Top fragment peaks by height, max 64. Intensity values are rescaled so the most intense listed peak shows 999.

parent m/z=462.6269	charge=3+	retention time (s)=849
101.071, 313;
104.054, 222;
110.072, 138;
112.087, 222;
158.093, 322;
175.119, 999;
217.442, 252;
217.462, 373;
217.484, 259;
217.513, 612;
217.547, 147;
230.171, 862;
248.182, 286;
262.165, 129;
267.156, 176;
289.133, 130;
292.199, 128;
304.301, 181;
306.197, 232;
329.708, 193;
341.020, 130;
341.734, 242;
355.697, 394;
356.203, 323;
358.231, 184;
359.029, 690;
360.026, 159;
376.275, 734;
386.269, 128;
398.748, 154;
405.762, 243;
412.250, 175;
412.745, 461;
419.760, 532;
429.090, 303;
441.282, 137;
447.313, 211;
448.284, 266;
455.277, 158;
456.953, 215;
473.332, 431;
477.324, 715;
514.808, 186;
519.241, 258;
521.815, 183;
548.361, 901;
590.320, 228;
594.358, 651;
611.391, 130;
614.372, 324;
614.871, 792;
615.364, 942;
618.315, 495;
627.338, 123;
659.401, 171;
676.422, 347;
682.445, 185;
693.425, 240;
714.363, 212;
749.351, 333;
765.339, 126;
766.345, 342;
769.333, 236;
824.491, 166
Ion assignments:
- immonium Q, 101.07
- immonium R-NH3, 112.09
- cleaved tag, 230.17
- b3-NH3²⁺, 262.17
- b4²⁺, 306.20
- y4-H2O²⁺, 329.71
- y1, 376.28
- b1, 386.27
- b6²⁺, 419.76
- b7²⁺, 455.28
- parent-NH3³⁺, 456.95
- y2, 477.32
- y3, 548.36
- b4-NH3, 594.36
- b4, 611.39
- y4-NH3, 659.40
- y4, 676.42
- b5-NH3, 693.43
Proposed sequence: (+229.16)-RGPAVQATK(+229.16), high
Calculated mass: 1384.8556 Da
Mass error: +2.3 ppm
Intensity explained: 33%
Backbone bonds with an ion: 6 of 8
Order not shown by the fragments: G2-A4

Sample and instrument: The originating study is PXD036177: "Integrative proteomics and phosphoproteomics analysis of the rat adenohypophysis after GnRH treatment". The sample derives from Rattus norvegicus. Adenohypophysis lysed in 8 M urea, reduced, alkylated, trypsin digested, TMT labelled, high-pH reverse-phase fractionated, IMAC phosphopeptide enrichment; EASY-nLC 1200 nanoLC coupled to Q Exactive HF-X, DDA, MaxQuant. Peptides were produced with trypsin as the protease. The method of fragmentation was HCD.